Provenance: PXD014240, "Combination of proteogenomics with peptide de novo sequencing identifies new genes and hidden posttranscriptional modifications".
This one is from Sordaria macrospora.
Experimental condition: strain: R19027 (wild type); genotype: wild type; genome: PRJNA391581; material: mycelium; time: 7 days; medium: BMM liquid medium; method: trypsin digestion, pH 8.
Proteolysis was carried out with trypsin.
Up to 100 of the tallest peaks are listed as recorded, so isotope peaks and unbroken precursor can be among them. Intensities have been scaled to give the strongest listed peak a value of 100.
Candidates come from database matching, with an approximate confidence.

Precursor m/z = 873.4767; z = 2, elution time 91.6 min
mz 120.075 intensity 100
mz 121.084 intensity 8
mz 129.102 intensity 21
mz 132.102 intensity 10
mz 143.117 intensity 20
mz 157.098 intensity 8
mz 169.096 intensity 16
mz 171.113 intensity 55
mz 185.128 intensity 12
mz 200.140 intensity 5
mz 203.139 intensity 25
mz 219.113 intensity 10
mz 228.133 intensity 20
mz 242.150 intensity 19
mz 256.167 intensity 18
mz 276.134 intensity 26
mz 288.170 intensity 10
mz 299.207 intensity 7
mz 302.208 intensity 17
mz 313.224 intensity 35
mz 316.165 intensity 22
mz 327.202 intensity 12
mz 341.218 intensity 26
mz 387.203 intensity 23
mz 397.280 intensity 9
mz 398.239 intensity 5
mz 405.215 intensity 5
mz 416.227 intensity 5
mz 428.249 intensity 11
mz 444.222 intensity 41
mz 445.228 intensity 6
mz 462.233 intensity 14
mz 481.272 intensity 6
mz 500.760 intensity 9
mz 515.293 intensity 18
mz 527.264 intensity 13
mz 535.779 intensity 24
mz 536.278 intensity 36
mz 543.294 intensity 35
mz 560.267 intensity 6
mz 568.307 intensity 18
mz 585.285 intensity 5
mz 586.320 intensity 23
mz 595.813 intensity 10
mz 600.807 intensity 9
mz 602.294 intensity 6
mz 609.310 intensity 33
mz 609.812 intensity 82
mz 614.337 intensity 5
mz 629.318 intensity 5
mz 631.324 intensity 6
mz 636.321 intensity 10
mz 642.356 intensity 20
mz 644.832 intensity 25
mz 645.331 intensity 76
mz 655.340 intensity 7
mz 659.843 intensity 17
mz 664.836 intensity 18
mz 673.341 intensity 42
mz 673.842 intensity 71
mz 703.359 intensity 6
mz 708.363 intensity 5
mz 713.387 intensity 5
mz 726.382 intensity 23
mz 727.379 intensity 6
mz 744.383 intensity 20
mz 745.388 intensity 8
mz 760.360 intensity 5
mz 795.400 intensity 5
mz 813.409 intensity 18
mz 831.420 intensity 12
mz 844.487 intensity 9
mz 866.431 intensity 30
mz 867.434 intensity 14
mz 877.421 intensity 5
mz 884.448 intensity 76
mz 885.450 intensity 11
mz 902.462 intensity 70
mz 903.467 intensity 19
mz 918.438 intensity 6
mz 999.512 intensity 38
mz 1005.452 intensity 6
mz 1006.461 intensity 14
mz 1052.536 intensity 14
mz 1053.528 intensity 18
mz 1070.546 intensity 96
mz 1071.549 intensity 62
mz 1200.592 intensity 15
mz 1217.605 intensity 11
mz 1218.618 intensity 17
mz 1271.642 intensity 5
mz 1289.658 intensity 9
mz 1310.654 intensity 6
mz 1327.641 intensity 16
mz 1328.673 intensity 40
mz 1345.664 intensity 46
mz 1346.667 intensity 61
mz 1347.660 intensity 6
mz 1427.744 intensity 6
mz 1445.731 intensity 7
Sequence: LAGVSGTSASAPAFAGVVAL [99%]
PTMs: none; Calculated monoisotopic mass: 1744.9359 Da; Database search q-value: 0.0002; Precursor neutral mass: 1744.939 Da; Specificity: one end was not made by the enzyme
Ion assignments: 1070.55 b13, 884.45 b11-H2O, 902.46 b11, 1071.55 b13 13C, 1346.67 b16 13C, 1345.66 b16, 673.34 b8, 444.22 int(PAFAG), 999.51 b12, 543.29 int(PAFAGV), 313.22 a4, 276.13 int(FAG), 341.22 b4, 203.14 y2, 387.20 int(APAF), 726.38 b9-H2O, 586.32 b7, 316.17 int(PAF), 228.13 int(AGV), 744.38 b9, 903.47 b11 13C, 242.15 b3, 256.17 int(GVV), 568.31 b7-H2O, 813.41 b10-H2O, 302.21 y3, 1052.54 b13-H2O, 831.42 b10, 185.13 b2, 327.20 int(AGVV), 428.25 b5, 885.45 b11-H2O 13C, 1217.61 b14, 132.10 y1, 844.49 y9, 745.39 b9 13C, 655.34 b8-H2O, 1347.66 b16 13C2, 445.23 int(PAFAG) 13C, 727.38 b9-H2O 13C